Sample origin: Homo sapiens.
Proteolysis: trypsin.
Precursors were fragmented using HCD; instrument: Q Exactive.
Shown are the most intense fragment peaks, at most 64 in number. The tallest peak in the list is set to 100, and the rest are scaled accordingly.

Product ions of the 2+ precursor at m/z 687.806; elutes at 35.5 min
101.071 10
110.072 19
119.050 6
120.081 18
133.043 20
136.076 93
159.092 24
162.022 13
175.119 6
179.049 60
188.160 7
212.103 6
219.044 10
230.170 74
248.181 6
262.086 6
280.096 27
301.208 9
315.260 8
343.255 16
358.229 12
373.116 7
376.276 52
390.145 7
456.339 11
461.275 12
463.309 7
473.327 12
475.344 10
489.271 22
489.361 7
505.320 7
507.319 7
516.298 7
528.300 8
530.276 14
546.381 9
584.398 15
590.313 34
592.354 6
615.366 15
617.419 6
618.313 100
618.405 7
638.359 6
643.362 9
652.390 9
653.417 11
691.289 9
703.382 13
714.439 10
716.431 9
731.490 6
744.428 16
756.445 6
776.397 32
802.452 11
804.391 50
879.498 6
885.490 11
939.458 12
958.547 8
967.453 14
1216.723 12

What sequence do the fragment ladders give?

Neutral precursor mass: 1373.597 Da, from m/z 687.806 at charge 2+.

b ladder (N-terminus first), start = proton (1.007):
b1 301.208: +300.201 = A with the terminal +229.16
b2 358.229: +57.021 = G
b3 489.271: +131.042 = M
b4 618.313: +129.042 = E
b5 804.391: +186.078 = W
b6 967.453: +163.062 = Y
Last b ion to whole peptide (MH+, less water): 389.14 = a stretch that the mass alone does not identify

So far the sequence reads [+229.1629]-AGMEWY[389.14], with masses in place of the unread parts.

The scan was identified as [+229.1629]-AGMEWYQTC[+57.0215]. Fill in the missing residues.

389.14 Da is QTC[+57.0215], whose residues add up to 389.137.
Total: 1373.595 Da calculated, 1373.597 Da from the precursor.

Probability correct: 0.99
Fragment assignments: imm(Q) = 101.071 | imm(C(cam)) = 133.043 | imm(Y) = 136.076 | imm(W) = 159.092 | y1 = 179.049 | intact tag = 230.170 | y2-H2O = 262.086 | y2 = 280.096 | b1 = 301.208 | b2 = 358.229 | y3-H2O = 390.145 | a3 = 461.275 | b3 = 489.271 | a4 = 590.313 | b4 = 618.313 | a5 = 776.397 | b5 = 804.391 | a6 = 939.458 | b6 = 967.453